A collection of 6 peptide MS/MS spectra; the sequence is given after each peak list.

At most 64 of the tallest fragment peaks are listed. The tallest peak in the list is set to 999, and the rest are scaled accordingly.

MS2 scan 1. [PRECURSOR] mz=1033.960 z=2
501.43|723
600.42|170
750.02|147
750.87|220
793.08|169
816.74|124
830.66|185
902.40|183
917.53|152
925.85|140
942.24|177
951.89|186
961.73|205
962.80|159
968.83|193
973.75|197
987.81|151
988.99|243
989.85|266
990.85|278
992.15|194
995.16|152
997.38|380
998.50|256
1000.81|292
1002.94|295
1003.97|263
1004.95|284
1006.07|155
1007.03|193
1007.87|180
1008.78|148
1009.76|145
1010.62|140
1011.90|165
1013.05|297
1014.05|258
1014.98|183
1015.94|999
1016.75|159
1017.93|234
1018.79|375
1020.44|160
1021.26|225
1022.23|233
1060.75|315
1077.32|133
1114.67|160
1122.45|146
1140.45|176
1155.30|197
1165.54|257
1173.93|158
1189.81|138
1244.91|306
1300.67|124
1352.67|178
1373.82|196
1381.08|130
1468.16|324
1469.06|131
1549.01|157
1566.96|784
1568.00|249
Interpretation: SPATSSYEALDDTEVPGGDR
Confidence in the match: 99%
Fragment matches: 501.43 y5, 600.42 y6, 830.66 y8, 1060.75 y10, 1173.93 y11, 1244.91 y12, 1373.82 y13, 942.24 y18++, 990.85 y19++, 1566.96 b15, 1549.01 b15-H2O, 1568.00 b15 isotope

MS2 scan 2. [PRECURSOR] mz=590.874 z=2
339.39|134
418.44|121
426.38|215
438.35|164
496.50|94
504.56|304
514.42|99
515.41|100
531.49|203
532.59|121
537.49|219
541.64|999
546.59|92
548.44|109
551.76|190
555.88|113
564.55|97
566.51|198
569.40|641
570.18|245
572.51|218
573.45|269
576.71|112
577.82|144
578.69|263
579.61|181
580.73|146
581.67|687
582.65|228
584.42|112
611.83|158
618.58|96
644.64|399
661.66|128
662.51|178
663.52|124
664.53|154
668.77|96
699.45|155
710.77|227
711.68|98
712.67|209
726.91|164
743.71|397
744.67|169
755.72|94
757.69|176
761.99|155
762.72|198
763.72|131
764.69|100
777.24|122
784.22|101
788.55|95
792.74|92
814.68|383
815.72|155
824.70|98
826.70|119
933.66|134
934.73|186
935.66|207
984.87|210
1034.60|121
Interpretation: VPGLAVILVGSR
Confidence in the match: 99%
Fragment matches: 418.44 y4, 531.49 y5, 644.64 y6, 743.71 y7, 814.68 y8, 984.87 y10, 541.64 y11++, 438.35 b5, 537.49 b6, 514.42 y5-NH3, 339.39 a4, 581.67 parent-H2O++, 744.67 y7 isotope, 815.72 y8 isotope

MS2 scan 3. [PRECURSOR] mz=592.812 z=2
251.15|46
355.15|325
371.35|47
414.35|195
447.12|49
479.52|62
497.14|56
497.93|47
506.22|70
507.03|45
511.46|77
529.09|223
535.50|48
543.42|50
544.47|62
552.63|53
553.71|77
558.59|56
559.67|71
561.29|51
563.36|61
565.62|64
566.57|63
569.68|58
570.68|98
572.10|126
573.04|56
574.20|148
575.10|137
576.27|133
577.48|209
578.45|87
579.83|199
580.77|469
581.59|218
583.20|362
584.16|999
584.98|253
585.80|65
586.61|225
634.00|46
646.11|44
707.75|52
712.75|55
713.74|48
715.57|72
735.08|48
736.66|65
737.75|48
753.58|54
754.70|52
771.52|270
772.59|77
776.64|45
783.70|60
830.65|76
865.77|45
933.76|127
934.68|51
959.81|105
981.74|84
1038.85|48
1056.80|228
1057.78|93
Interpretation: KPEDDSVPLGK
Confidence in the match: 99%
Fragment matches: 414.35 y4, 715.57 y7, 830.65 y8, 959.81 y9, 1056.80 y10, 529.09 y10++, 355.15 b3, 771.52 b7, 981.74 b9, 753.58 b7-H2O, 584.16 parent-H2O++, 772.59 b7 isotope, 1057.78 y10 isotope

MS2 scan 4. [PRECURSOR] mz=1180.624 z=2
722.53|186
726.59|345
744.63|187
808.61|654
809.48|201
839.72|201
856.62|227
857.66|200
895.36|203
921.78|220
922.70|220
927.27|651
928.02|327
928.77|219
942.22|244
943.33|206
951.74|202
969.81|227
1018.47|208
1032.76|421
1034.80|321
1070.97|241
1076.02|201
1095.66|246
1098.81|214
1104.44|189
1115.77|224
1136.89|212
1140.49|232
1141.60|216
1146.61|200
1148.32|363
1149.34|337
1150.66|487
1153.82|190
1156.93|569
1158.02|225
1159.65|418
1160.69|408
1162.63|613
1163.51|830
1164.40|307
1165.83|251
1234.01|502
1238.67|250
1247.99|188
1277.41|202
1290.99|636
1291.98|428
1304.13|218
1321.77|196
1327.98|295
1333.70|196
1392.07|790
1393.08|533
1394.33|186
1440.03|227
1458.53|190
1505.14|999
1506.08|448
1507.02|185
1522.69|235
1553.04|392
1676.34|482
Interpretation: NTLEDIGILTGAQLITNEM(+15.99)GLK
Confidence in the match: 90%
Fragment matches: 808.61 y7, 921.78 y8, 1034.80 y9, 1162.63 y10, 1234.01 y11, 1290.99 y12, 1392.07 y13, 1505.14 y14, 856.62 b8, 969.81 b9, 1070.97 b10, 1440.03 b14, 1553.04 b15, 726.59 b7-NH3, 839.72 b8-NH3, 951.74 b9-H2O, 809.48 y7 isotope, 1291.98 y12 isotope, 1393.08 y13 isotope, 1506.08 y14 isotope

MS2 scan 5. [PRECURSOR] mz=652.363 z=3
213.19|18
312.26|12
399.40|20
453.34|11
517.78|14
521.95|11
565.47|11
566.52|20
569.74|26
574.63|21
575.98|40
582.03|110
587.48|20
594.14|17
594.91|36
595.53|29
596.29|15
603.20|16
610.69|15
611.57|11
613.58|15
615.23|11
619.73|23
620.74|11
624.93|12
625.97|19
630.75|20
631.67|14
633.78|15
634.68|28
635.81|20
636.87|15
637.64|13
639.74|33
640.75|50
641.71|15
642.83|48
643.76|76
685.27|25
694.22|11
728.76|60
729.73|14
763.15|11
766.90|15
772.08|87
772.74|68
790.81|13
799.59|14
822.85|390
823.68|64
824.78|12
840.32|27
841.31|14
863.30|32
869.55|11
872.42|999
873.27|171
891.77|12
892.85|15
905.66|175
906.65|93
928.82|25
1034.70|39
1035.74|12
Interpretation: VIVTSSM(+15.99)AAVLIDPNRPR
Confidence in the match: 99%
Fragment matches: 685.27 y12++, 728.76 y13++, 772.08 y14++, 822.85 y15++, 872.42 y16++, 582.03 y16+++, 928.82 y17++

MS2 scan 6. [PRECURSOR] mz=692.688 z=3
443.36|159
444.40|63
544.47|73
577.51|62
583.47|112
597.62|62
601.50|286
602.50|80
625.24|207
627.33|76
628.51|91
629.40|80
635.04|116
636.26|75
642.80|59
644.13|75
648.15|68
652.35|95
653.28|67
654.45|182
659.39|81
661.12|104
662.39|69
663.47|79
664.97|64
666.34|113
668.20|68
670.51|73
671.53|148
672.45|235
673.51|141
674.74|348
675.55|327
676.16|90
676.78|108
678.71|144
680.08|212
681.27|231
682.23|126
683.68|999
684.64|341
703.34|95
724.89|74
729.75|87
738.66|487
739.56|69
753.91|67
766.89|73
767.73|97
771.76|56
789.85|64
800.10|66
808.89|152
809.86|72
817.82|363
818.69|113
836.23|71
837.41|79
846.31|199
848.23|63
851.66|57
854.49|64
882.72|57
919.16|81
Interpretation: KYAQDNQISLSGVAGTGPGGR
Confidence in the match: 90%
Fragment matches: 443.36 y5, 544.47 y6, 601.50 y7, 672.45 y8, 625.24 b11++, 738.66 b14++, 817.82 b16++, 846.31 b17++, 583.47 y7-H2O, 654.45 y8-H2O, 703.34 b13++ or b6-NH3, 444.40 y5 isotope, 602.50 y7 isotope

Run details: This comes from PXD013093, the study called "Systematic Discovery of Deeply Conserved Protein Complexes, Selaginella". organism=Selaginella moellendorffii. Co-fractionation mass spectrometry of a native protein extract from the spike moss Selaginella moellendorffii to discover conserved protein complexes. One extract from green tissue was separated by size exclusion chromatography and by a triple-column ion exchange series, and each fraction was analysed by LC-MS/MS. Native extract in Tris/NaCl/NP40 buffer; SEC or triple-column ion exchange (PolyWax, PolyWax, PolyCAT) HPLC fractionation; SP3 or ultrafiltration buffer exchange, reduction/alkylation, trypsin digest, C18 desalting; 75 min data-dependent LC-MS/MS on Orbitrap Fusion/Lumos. Proteolysis: trypsin. The peptides were measured on Orbitrap Fusion Lumos. Expect fragment mass errors of up to 0.5 m/z.